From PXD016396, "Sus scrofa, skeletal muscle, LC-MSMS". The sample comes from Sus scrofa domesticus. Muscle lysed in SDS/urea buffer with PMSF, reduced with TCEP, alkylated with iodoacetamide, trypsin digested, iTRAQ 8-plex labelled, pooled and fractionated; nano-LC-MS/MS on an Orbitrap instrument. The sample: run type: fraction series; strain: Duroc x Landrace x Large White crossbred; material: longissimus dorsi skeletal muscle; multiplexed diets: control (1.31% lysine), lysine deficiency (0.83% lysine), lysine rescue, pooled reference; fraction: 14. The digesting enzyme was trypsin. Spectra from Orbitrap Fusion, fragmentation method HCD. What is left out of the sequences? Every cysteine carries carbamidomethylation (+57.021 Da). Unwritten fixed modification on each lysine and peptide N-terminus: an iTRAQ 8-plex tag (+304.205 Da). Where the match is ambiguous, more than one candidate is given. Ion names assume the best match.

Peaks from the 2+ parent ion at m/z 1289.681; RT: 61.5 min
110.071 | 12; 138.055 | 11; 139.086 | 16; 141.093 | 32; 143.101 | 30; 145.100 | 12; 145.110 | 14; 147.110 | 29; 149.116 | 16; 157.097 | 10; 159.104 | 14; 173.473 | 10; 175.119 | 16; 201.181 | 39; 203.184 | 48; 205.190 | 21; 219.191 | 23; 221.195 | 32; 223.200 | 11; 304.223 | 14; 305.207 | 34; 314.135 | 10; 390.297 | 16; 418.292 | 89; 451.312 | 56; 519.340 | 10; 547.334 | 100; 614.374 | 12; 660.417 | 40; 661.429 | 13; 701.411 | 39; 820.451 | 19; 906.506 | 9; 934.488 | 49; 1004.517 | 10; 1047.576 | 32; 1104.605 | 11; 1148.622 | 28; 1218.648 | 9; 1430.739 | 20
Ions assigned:
y1 +K: 451.312
y2 +Y: 614.374
y3 +S: 701.411
y6 +TSD: 1004.517
y8 +TL: 1218.648
y10 +PD: 1430.739
b1 +L: 418.292
b2 +E: 547.334
b3 +I: 660.417
b4 +C: 820.451
b5 +N: 934.488
b6 +L: 1047.576
b7 +T: 1148.622
a1: 390.297
a2: 519.340
TPD internal: 314.135
Peptide call: LEICNLTPDTLTSDSYK
Match confidence: confident
Other candidates: n/a
Mods: only the fixed ones
Molecular formula: C98[13C]14H184N26[15N]2O38S
Theoretical neutral mass: 2577.3457 Da
Backbone bonds with an ion: 12 of 16
Order not shown by the fragments: P8-D9, T10-L11, T12-D14